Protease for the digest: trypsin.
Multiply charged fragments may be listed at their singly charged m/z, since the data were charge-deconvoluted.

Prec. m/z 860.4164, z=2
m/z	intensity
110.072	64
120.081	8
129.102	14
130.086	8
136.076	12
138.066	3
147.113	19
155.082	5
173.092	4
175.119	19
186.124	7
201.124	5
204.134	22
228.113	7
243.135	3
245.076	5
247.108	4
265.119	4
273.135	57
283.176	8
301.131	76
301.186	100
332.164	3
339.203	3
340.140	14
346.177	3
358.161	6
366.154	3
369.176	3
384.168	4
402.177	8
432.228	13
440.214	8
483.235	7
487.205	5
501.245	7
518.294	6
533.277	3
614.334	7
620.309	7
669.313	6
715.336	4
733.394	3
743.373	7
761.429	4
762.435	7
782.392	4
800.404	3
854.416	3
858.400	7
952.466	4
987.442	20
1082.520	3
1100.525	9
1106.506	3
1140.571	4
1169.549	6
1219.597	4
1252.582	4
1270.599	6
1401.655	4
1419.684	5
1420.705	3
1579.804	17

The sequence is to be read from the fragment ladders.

Neutral precursor mass: 1718.818 Da, from m/z 860.4164 at charge 2+.

y ladder (C-terminus first), start = water + proton (19.018):
y1 147.113: +128.095 = K
y2 204.134: +57.021 = G
y3 301.186: +97.052 = P
y4 432.228: +131.042 = M
y5 533.277: +101.049 = T
y6 620.309: +87.032 = S
y7 733.394: +113.085 = L/I
y 1106.506: +373.112 = a gap, left open
y 1219.597: +113.091 = L/I
The whole peptide (MH+) lies 500.23 above the last y ion, matching a gap, left open

b ladder, starting at 1.007 for a proton, read from the N-terminus:
b2 301.131: +300.124 = a gap (could be H + Y, or N + W, in either order)
b3 402.177: +101.046 = T
b4 501.245: +99.068 = V
b5 614.334: +113.089 = L/I
b6 743.373: +129.039 = E
b7 858.400: +115.027 = D
b8 987.442: +129.042 = E
b9 1100.525: +113.083 = L/I

Together the steps give [300.124 Da]TVLEDELSTMPGK, with each open stretch written as its mass. Leu and Ile weigh the same, so both are written L.

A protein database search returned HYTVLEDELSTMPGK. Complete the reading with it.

HY weighs 300.122, for the gap of 300.124.
Calculated mass 1718.819 Da; observed 1718.818 Da.

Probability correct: 0.99
Fragment assignments: imm H (110.07), y1-H2O (129.10), y1-NH3 (130.09), imm Y (136.08), y1 (147.11), int PG (155.08), y2-H2O (186.12), int TV (201.12), y2 (204.13), int LE (243.14), int ED (245.08), int YT-H2O (247.11), int YT (265.12), a2 (273.14), y3-H2O (283.18), b2 (301.13), y3 (301.19), int LED (358.16), b3-H2O (384.17), b3 (402.18), y4 (432.23), b4-H2O (483.24), int LEDE (487.21), b4 (501.25), y5 (533.28), b5 (614.33), y6 (620.31), y7 (733.39), b6 (743.37), b7 (858.40), b8 (987.44), b9-H2O (1082.52), b9 (1100.53), y10 (1106.51), b10-H2O (1169.55), y11 (1219.60), b11-H2O (1270.60)